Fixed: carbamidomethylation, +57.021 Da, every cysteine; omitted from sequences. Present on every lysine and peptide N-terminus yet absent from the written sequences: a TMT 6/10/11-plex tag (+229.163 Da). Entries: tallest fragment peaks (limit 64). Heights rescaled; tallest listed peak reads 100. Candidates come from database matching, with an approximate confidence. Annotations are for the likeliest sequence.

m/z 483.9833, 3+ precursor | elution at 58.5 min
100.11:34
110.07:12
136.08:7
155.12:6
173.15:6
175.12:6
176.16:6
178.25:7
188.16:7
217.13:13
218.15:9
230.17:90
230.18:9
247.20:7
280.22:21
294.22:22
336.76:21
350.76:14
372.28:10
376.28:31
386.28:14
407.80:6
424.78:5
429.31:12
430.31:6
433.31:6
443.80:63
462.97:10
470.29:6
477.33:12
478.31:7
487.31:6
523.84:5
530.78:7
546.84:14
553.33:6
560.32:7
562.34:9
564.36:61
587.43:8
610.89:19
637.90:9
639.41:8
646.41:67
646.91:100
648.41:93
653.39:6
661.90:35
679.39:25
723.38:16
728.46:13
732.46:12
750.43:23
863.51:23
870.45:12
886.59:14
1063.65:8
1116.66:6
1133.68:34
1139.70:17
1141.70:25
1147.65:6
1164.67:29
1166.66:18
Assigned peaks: 376.28 [y1] | 477.33 [y2] | 564.36 [y3] | 679.39 [y4] | 750.43 [y5] | 863.51 [y6] | 587.43 [b1] | 294.22 [b1++] | 350.76 [b2++] | 386.28 [b3++] | 886.59 [b4] | 443.80 [b4++] | 487.31 [b5++] | 478.31 [precursor-NH3+++] | 230.17 [intact tag]
Sequences that fit:
* KLADSTK (0.99)
Modified residues: only the fixed ones
Chemical formula: C56[13C]12H119N12[15N]3O18
Calculated monoisotopic mass: 1448.9171 Da
Mass error: +7.5 ppm
Explained intensity: 34%
Protein match: Methyl-accepting chemotaxis sensory transducer (Dhaf_2177, B8FSK0)
Measured neutral mass: 1448.928 Da

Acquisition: Biological source: Desulfitobacterium hafniense DCB-2. Sample conditions: strain: DCB-2; material: cells; extract: OFF-Gel peptide fraction; fraction: 11. Proteolysis was carried out with trypsin. Data were collected with HCD fragmentation on Orbitrap Fusion Lumos.